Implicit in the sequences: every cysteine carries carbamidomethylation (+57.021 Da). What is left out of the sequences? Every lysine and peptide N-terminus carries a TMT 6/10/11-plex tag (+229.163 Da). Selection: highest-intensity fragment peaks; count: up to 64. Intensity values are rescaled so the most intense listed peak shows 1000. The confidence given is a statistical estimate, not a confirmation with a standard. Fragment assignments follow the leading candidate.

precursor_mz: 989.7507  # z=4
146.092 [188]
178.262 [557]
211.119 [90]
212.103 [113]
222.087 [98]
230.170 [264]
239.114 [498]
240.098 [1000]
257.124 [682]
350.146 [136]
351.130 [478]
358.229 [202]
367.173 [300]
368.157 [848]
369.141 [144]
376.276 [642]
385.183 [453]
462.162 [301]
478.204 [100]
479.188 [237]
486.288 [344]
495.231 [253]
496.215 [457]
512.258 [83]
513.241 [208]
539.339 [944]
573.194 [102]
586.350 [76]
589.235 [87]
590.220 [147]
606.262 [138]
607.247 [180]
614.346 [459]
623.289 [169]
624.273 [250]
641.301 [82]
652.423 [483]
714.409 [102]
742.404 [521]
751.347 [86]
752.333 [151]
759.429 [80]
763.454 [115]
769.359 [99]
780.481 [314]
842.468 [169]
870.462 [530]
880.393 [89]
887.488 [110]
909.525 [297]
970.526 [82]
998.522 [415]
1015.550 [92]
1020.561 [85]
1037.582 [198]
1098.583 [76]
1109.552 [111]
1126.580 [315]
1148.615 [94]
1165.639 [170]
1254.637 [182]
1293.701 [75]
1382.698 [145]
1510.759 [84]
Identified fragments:
y1: 376.276
y2: 539.339
y3: 652.423
y4: 780.481
y5: 909.525
y6: 1037.582
y7: 1165.639
y8: 1293.701
b1: 358.229
b2: 486.288
b3: 614.346
b4: 742.404
b5: 870.462
b6: 998.522
b7: 1126.580
b8: 1254.637
b9: 1382.698
b10: 1510.759
y4-NH3: 763.454
y6-NH3: 1020.561
y7-NH3: 1148.615
b7-NH3: 1109.552
a3: 586.350
a4: 714.409
a5: 842.468
a6: 970.526
a7: 1098.583
internal QQ: 257.124
internal QQQ: 385.183
internal QQQQ: 513.241
tag ion: 230.170
Plausible peptides:
1. QQQQQQQQQQQQQQQQQQQQQQEQLYK | 99%
Modifications: only the fixed ones | Formula: C157[13C]8H265N53[15N]2O58 | Explained intensity: 53% | Backbone bonds with an ion: 18 of 26 | Protein's organism: Cricetulus griseus | Neutral mass: 3954.974 Da | Order not fixed by the main ion series: none

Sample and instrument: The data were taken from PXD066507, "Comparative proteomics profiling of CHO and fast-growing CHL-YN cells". The sample derives from Cricetulus griseus. The peptides result from digestion with trypsin. The spectra come from Orbitrap Fusion Lumos, and fragmentation was by HCD.